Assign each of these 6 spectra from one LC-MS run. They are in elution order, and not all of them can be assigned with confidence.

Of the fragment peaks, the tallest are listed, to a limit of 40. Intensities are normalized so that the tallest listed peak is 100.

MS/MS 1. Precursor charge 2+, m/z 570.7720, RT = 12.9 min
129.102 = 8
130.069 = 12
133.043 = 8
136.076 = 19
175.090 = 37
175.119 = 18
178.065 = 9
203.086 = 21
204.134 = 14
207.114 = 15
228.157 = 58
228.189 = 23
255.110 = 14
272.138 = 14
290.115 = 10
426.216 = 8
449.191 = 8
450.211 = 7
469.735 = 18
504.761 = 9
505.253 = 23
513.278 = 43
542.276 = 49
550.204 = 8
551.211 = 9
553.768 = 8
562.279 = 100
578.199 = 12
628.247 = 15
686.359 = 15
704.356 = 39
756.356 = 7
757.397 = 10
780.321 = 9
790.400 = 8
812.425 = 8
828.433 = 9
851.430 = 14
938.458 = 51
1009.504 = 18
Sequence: MASFGK[Carbamidomethyl]EEGK
Confidence: uncertain
Alternatives: MASFGKE[Carbamidomethyl]EGK (outside chance); MASFGKEE[Carbamidomethyl]GK (outside chance)
Too few site-determining ions to place the modification firmly.
Fragment annotation for the leading candidate: y(8) = 938.458, y(6) = 704.356, a(2) = 175.090, y(9)++ = 505.253, b(2) = 203.086, y(8)++ = 469.735, y(9) = 1009.504, y(6)-H2O = 686.359, y(7) = 851.430, y(2) = 204.134, b(3) = 290.115, y(7)++ = 426.216, y(1)-H2O = 129.102

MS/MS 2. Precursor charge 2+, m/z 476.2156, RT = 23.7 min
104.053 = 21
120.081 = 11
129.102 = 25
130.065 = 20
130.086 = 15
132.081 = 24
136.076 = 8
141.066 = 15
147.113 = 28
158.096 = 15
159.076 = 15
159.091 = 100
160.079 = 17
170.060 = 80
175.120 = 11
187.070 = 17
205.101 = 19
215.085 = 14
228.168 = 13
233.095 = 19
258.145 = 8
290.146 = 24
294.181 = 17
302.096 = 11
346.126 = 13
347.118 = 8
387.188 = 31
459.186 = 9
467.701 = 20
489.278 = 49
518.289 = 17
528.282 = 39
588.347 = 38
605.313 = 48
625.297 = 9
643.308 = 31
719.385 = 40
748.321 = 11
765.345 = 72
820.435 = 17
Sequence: WC[Carbamidomethyl]SLT[Formyl]EK
Confidence: probable
Modified residues: carbamidomethylation on C2 and formylation on T5; Chemical formula: C41H62N10O14S; Calculated mass: 950.4168 Da; Precursor error: -0.1 ppm; Protein match: Fibronectin type-II domain-containing protein (LOC100070087, A0A3Q2HNU3); Residues: 67-73; Organism: Equus caballus
Fragment annotation: imm W = 159.091, y(6) = 765.345, y(5) = 605.313, y(3)-H2O = 387.188, y(1) = 147.113, y(1)-H2O = 129.102, precursor-NH3++ = 467.701, y(1)-NH3 = 130.086, y(6)-NH3 = 748.321, b(2) = 347.118, y(2)-H2O = 258.145

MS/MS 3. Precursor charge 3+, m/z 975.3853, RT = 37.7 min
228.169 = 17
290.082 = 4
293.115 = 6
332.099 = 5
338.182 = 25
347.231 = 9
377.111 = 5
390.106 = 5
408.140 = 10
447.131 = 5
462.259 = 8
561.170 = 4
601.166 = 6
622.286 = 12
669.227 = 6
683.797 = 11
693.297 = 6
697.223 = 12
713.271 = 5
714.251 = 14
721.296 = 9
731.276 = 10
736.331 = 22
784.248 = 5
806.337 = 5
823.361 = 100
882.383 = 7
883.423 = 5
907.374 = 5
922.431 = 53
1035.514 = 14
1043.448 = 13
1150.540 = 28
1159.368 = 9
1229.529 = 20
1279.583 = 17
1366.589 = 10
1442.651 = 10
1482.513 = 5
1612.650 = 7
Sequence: GNC[Carbamidomethyl]DNGLC[Carbamidomethyl]TNSC[Carbamidomethyl]EYEDLVSNC[Carbamidomethyl]DSLK
Confidence: secure
Modified residues: carbamidomethylation on C3, carbamidomethylation on C8, carbamidomethylation on C12 and carbamidomethylation on C21; Chemical formula: C113H178N34O49S4; Calculated mass: 2923.1365 Da; Precursor error: -0.8 ppm; Protein match: Cysteine-rich secretory protein 3 (CRISP3, O19010); Residues: 196-220; Organism: Equus caballus; Cleavage: one end was not made by the enzyme
Fragment annotation: y(7) = 823.361, y(8) = 922.431, y(10) = 1150.540, y(6) = 736.331, y(11) = 1279.583, y(9) = 1035.514, b(7)-NH3 = 714.251, y(5) = 622.286, int YED = 408.140, b(7) = 731.276, y(12) = 1442.651, y(3) = 347.231, y(4) = 462.259, b(6)-NH3 = 601.166, int EY = 293.115, b(4) = 447.131, b(3) = 332.099, int NC[Carbamidomethyl]D = 390.106, y(7)-NH3 = 806.337, b(7)-H2O = 713.271, int SC[Carbamidomethyl]E = 377.111, b(13) = 1482.513, int C[Carbamidomethyl]E = 290.082, b(5) = 561.170

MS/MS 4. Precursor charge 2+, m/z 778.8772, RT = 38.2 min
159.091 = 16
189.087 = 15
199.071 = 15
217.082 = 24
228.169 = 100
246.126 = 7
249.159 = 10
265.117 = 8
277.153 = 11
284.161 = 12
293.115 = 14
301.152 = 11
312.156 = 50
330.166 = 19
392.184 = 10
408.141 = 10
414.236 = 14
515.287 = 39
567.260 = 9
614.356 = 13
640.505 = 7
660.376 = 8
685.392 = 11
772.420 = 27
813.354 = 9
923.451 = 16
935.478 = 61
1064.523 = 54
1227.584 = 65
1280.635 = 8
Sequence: DTIYEYSAVTLN[Ammonia-loss]GK
Confidence: favoured
Fragment annotation: y(11) = 1227.584, y(9) = 935.478, y(10) = 1064.523, b(3)-H2O = 312.156, y(5) = 515.287, y(8) = 772.420, b(2) = 217.082, b(3) = 330.166, a(2) = 189.087, b(2)-H2O = 199.071, int YE = 293.115, y(4) = 414.236, y(6) = 614.356, y(3) = 301.152, y(7) = 685.392, int IY = 277.153, int IY-CO = 249.159, int YE-CO = 265.117

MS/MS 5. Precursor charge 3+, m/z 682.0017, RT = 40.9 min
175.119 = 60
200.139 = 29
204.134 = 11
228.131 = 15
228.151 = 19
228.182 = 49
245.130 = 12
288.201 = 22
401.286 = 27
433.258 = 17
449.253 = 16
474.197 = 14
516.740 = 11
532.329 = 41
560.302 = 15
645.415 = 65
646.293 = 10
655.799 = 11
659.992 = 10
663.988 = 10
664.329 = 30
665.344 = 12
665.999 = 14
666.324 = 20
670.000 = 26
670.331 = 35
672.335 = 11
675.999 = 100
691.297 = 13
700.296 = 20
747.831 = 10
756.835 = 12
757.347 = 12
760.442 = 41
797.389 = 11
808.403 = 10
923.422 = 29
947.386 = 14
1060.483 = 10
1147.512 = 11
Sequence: YLRPYDDISHDLMLLR + an aluminium ion in place of three protons (+23.958 Da) (site open)
Confidence: probable
Protein match: Kallikrein-1E2 (KLK1E2, Q6H321); Residues: 110-125; Organism: Equus caballus
Fragment annotation: precursor-H2O+++ = 675.999, y(5) = 645.415, y(1) = 175.119, y(4) = 532.329, y(6) = 760.442, y(3) = 401.286, y(2) = 288.201, b(11)++ = 700.296, b(3) = 433.258, y(7)++ = 449.253, b(7)++ = 474.197, b(7) = 947.386, b(11)-H2O++ = 691.297, b(12)++ = 756.835, b(9) = 1147.512, b(8) = 1060.483, b(6) = 808.403, b(12)-H2O++ = 747.831

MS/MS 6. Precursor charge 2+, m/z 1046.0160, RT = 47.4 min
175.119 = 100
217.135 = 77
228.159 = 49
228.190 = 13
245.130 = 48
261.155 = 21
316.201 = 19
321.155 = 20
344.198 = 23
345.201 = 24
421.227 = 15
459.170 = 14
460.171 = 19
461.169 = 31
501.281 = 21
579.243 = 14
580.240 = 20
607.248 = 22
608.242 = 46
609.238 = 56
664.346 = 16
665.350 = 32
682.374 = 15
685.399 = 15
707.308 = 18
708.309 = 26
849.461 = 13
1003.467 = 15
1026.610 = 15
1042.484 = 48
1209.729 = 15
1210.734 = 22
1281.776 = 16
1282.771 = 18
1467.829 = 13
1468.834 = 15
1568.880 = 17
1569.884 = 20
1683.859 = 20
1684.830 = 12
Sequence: not identified

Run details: Taxon: Equus caballus. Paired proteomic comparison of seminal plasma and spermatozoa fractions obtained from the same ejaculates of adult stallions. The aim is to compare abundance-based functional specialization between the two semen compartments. Recorded for this sample: material: spermatozoa (semen pellet). The digestion used trypsin. For these measurements the instrument was Q Exactive HF and fragmentation was done by HCD.